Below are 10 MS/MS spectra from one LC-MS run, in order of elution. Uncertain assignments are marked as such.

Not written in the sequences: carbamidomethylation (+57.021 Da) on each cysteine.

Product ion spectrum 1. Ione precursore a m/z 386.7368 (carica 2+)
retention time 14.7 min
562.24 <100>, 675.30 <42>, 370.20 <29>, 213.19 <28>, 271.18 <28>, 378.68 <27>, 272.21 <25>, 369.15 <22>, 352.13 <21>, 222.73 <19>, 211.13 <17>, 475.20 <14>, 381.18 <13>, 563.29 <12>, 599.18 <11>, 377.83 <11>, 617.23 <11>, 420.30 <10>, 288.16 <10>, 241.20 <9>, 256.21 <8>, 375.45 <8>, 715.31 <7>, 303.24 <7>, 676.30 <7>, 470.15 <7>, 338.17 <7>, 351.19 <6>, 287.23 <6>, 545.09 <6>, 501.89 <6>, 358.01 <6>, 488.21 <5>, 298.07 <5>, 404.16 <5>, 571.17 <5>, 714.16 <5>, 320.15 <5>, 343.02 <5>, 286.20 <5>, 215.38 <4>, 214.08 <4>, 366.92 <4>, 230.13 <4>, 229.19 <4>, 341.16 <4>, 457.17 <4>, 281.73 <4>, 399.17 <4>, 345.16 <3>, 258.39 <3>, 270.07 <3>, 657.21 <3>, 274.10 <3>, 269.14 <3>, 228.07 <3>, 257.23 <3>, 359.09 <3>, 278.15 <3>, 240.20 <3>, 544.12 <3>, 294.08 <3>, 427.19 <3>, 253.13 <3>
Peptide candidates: {"PLSATKR": "99%"}
PTMs: none; Elemental formula: C33H61N11O10; Intensity explained: 39%; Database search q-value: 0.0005; Protein: Small ribosomal subunit protein uS17 (rpsQ, P12874)
Peak assignments:
303.24,y2
404.16,y3
475.20,y4
562.24,y5
675.30,y6
211.13,b2
298.07,b3
369.15,b4
470.15,b5
351.19,b4-H2O
270.07,a3
377.83,p-H2O++
563.29,y5 13C
676.30,y6 13C

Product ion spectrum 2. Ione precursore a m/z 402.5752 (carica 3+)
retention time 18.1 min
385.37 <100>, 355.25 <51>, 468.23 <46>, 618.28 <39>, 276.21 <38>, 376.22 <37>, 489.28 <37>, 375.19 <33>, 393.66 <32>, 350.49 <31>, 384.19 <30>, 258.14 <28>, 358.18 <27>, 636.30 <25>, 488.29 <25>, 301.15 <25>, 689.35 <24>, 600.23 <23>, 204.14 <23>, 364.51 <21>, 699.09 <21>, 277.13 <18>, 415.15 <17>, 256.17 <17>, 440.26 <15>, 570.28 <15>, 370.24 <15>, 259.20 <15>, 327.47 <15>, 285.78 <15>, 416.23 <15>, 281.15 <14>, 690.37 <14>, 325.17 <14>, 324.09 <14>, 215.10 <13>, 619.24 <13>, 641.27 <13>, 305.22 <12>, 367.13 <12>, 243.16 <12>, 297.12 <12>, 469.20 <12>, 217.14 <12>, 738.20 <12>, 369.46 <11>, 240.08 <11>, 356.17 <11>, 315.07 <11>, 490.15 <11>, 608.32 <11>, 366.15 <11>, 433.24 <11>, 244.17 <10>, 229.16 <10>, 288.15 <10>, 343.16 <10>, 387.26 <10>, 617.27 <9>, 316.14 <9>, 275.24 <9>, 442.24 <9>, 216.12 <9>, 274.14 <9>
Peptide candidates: {"RVVIPAHQTGK": "99%"}
PTMs: none; Elemental formula: C53H92N18O14; Intensity explained: 22%; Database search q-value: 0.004; Protein: Minor extracellular protease Vpr (vpr, P29141)
Peak assignments:
204.14,y2
305.22,y3
433.24,y4
570.28,y5
285.78,y5++
641.27,y6
350.49,y10+++
256.17,b2
355.25,b3
468.23,b4
387.26,b7++
288.15,y3-NH3
356.17,b3 13C
469.20,b4 13C

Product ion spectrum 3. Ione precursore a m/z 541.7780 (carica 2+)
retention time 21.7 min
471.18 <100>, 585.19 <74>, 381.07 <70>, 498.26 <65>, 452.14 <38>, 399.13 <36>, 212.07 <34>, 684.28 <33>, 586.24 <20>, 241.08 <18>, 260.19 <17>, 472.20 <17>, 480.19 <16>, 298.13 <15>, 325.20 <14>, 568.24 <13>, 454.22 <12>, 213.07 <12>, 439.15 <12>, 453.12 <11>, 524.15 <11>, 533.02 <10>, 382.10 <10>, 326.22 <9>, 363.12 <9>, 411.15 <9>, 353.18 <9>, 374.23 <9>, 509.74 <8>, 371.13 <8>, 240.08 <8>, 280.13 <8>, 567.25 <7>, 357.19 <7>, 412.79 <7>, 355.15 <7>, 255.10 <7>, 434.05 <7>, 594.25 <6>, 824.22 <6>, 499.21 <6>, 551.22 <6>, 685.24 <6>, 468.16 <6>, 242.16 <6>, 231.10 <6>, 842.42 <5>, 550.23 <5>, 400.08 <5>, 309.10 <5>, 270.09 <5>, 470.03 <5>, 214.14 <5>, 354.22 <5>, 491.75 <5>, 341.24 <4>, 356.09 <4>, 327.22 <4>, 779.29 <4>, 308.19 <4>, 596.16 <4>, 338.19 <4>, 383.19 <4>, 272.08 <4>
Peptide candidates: {"EEGT[-18.0106]VNPNLK": "30%", "EE[-18.0106]GTVNPNLK": "30%", "E[-18.0106]EGTVNPNLK": "30%"}
Protein: Aspartate--tRNA(Asp/Asn) ligase (aspS, O32038)
Peak assignments (best match):
260.19,y2
374.23,y3
471.18,y4
585.19,y5
684.28,y6
399.13,b4
498.26,b5
357.19,y3-NH3
454.22,y4-NH3
568.24,y5-NH3
241.08,b2-H2O
298.13,b3-H2O
381.07,b4-H2O
480.19,b5-H2O
594.25,b6-H2O
231.10,a2
371.13,a4
533.02,p-H2O++
382.10,b4-H2O 13C
400.08,b4 13C
472.20,y4 13C
499.21,b5 13C
586.24,y5 13C
685.24,y6 13C

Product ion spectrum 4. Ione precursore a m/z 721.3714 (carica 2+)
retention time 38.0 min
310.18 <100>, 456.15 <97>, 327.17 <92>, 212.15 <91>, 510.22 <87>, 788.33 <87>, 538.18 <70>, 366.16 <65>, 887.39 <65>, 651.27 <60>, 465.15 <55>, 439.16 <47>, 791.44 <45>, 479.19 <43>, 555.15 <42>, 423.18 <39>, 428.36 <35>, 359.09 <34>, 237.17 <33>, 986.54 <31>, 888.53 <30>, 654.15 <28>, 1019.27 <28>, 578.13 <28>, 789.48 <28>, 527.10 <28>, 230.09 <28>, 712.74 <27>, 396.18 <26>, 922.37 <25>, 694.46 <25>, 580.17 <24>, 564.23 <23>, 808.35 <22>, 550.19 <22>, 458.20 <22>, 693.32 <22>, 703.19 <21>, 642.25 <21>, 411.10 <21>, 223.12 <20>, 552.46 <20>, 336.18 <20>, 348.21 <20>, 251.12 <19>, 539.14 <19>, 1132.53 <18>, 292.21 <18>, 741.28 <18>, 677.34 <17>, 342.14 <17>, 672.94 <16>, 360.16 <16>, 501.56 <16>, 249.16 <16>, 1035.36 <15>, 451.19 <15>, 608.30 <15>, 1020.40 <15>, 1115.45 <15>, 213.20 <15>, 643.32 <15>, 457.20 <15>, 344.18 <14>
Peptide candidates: {"PNDEVVHIDLYK": "99%"}
PTMs: none; Elemental formula: C65H100N16O21; Intensity explained: 56%; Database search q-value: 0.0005; Protein: FMN-dependent NADH:quinone oxidoreductase 2 (azoR2, O32224)
Peak assignments:
310.18,y2
423.18,y3
538.18,y4
651.27,y5
788.33,y6
887.39,y7
986.54,y8
672.94,y11++
212.15,b2
327.17,b3
456.15,b4
555.15,b5
654.15,b6
791.44,b7
1019.27,b9
510.22,b9++
1132.53,b10
439.16,b4-NH3
527.10,a5
1115.45,y9 or b10-NH3
457.20,b4 13C
539.14,y4 13C
789.48,y6 13C
888.53,y7 13C
1020.40,b9 13C

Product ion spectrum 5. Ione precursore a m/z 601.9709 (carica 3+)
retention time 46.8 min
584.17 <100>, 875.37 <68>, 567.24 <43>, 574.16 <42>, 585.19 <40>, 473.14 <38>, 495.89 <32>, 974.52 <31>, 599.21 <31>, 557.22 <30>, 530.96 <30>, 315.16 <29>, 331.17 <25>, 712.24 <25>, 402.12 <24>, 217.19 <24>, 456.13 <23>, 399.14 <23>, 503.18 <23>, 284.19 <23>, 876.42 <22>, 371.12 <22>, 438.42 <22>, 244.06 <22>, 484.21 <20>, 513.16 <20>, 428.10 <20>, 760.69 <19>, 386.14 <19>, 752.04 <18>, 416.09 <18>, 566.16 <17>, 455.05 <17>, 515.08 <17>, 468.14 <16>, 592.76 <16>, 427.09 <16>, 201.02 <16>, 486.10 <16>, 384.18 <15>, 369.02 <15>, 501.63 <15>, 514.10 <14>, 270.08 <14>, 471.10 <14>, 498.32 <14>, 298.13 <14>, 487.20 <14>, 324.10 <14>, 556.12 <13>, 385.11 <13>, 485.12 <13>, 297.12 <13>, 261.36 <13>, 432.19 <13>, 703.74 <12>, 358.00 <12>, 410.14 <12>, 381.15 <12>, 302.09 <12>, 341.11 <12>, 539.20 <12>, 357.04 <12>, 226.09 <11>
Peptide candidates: {"LGIN[+0.9840]GENMVYLDLSHK": "70%", "LGINGEN[+0.9840]MVYLDLSHK": "15%"}
Protein: Succinate dehydrogenase flavoprotein subunit (sdhA, P08065)
Peak assignments (best match):
371.12,y3
484.21,y4
599.21,y5
712.24,y6
875.37,y7
974.52,y8
703.74,y12++
399.14,b4
456.13,b5
381.15,b4-H2O
567.24,b6-H2O
557.22,a6
284.19,y2 or b3
760.69,y13++ or b14++
876.42,y7 13C

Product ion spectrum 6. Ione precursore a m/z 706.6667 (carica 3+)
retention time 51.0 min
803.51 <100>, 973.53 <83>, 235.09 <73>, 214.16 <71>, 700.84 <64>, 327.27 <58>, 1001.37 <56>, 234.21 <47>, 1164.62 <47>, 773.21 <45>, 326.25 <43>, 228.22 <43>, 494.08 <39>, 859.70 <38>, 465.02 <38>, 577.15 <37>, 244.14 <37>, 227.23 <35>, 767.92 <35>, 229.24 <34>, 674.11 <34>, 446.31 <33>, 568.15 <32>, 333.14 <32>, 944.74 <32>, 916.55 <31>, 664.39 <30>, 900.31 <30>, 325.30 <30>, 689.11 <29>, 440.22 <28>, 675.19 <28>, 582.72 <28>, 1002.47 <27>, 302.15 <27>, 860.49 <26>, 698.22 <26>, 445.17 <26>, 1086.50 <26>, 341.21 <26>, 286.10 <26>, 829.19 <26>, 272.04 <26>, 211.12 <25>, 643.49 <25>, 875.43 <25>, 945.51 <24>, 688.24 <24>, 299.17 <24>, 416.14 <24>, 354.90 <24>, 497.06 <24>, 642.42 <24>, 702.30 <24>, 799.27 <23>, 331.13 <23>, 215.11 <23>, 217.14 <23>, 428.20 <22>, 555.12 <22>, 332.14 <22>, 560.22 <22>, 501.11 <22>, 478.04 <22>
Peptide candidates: {"QVDFSDVYYTAN[+0.9840]HMIVSK": "80%"}
Peak assignments:
234.21,y2
333.14,y3
446.31,y4
829.19,y7
900.31,y8
1001.37,y9
501.11,y9++
1164.62,y10
582.72,y10++
664.39,y11++
228.22,b2
217.14,y2-NH3
428.20,y4-H2O
211.12,b2-NH3
560.22,b5-NH3 or y5-NH3
577.15,b5 or y5
700.84,p-H2O+++
1002.47,y9 13C

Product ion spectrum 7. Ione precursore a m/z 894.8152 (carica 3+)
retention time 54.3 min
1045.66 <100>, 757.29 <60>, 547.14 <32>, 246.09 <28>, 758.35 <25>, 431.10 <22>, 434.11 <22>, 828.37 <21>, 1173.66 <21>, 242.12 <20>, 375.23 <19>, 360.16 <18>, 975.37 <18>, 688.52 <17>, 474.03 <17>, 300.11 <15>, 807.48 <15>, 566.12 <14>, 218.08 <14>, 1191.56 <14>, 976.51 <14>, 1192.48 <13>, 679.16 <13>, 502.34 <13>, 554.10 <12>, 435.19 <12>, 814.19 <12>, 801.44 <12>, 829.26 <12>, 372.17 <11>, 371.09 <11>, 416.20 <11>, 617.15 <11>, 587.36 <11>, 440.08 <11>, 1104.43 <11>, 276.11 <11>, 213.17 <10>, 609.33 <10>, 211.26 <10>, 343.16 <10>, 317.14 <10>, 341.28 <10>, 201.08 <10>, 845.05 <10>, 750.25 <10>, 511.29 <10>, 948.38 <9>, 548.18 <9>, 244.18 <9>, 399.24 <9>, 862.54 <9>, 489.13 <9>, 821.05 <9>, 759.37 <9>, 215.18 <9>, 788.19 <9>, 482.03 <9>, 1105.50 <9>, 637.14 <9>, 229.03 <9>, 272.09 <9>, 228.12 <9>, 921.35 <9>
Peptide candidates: {"AVAPSIHMIKVDVESEFAPIIGTEK at M+1": "90%"}
PTMs: none; Elemental formula: C121H197N29O37S; Intensity explained: 32%; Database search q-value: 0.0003; Protein: Stage IV sporulation protein A (spoIVA, P35149)
Peak assignments:
276.11,y2
434.11,y4
547.14,y5
757.29,y7
828.37,y8
975.37,y9
1104.43,y10
1191.56,y11
242.12,b3
807.48,b8
548.18,y5 13C
758.35,y7 13C
829.26,y8 13C
976.51,y9 13C
1105.50,y10 13C
1192.48,y11 13C

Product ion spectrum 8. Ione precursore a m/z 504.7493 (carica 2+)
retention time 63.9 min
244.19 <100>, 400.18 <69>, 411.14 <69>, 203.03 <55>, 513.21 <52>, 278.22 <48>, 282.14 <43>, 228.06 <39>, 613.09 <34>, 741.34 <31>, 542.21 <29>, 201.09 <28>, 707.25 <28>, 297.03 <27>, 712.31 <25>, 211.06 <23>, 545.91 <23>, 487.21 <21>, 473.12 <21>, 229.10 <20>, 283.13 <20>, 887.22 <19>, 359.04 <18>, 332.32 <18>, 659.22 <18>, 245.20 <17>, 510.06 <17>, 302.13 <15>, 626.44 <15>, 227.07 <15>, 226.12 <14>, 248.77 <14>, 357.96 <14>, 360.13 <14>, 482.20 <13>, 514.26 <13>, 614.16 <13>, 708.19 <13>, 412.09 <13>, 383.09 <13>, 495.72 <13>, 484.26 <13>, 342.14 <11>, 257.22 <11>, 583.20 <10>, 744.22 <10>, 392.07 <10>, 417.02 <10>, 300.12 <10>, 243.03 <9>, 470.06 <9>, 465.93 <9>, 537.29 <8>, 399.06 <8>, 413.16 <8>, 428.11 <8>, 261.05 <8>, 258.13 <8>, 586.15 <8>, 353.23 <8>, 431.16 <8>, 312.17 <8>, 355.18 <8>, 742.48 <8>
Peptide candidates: {"AMVPLAEMF": "35%"}
Peak assignments:
297.03,y2
707.25,y6
203.03,b2
302.13,b3
399.06,b4
583.20,b6
712.31,b7
495.72,p-H2O++
708.19,y6 13C

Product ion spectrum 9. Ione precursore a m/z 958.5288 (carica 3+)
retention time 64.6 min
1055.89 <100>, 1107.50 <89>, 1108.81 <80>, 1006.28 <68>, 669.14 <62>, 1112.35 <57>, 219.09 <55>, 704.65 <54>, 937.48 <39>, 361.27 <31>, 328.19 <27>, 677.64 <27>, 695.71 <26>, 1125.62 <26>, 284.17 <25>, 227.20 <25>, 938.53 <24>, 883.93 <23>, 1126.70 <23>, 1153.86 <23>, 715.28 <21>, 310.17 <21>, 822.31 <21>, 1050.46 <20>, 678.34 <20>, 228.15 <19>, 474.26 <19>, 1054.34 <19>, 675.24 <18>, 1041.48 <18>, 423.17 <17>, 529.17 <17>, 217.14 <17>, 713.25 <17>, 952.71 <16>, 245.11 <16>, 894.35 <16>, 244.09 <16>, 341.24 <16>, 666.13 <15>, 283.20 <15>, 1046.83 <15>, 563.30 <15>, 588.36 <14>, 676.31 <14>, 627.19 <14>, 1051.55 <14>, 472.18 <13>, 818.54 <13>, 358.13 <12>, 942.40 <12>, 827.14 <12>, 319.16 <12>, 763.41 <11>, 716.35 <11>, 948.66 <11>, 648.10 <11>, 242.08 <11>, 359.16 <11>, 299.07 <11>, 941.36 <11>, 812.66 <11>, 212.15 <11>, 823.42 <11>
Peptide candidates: {"STLSGIRPEIAQTAVQ[+0.9840]LGIDFSNITIK": "35%", "STLSGIRPEIAQ[+0.9840]TAVQLGIDFSNITIK": "20%", "STLSGIRPEIAQTAVQLGIDFSNITIK at M+1": "15%", "STLSGIRPEIAQTAVQLGIDFSN[+0.9840]ITIK": "10%"}
Peak assignments (best match):
361.27,y3
474.26,y4
588.36,y5
675.24,y6
822.31,y7
937.48,y8
1050.46,y9
1107.50,y10
715.28,b7
358.13,b7++
941.36,b9
1054.34,b10
1125.62,b11
563.30,b11++
677.64,b13++
713.25,b14++
883.93,b17++
242.08,y2-H2O
818.54,b16-H2O++
952.71,p-H2O+++
716.35,b7 13C
823.42,y7 13C
938.53,y8 13C
1051.55,y9 13C
1126.70,b11 13C

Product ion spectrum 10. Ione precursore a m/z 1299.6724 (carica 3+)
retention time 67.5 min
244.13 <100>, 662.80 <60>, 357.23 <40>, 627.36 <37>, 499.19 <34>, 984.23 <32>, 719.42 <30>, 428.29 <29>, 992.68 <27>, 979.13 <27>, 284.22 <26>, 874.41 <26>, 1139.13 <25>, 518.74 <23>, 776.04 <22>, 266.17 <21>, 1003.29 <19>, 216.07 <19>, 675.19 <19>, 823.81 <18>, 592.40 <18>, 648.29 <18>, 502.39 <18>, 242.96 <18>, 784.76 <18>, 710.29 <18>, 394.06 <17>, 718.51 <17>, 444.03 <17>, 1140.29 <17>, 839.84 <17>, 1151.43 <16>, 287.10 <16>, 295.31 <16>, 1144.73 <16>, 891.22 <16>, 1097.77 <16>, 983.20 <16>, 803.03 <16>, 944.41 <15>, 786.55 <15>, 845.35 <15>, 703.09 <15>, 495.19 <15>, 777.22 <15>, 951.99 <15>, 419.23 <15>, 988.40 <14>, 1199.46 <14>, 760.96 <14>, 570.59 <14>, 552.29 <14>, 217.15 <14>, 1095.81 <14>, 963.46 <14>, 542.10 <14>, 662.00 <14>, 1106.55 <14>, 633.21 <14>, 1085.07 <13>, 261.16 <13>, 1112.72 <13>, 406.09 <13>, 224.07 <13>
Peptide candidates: {"GIVWCASHNN[+0.9840]LALLM[+15.9949]SQAGPSVTIEPVSYWVAALPK": "20%", "GIVWCASHN[+0.9840]NLALLM[+15.9949]SQAGPSVTIEPVSYWVAALPK": "20%", "GIVWCASHNNLALLM[+15.9949]SQAGPSVTIEPVSYWVAALPK at M+1": "5%"}
Peak assignments (best match):
244.13,y2
357.23,y3
428.29,y4
499.19,y5
627.36,b11++
662.80,b12++
719.42,b13++
776.04,b14++
992.68,b18++

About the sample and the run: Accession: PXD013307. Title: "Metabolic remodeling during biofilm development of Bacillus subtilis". The origin of the sample is Bacillus subtilis subsp. subtilis NCIB 3610 = ATCC 6051 = DSM 10. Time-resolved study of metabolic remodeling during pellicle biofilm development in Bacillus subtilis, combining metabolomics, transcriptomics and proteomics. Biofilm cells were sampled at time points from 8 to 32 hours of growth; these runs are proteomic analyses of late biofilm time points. Recorded for this sample: strain: NCIB 3610; material: pellicle biofilm cells; time: 32 h. Digested with trypsin. Fragmented using HCD. Fragment m/z values are accurate only to about 0.5.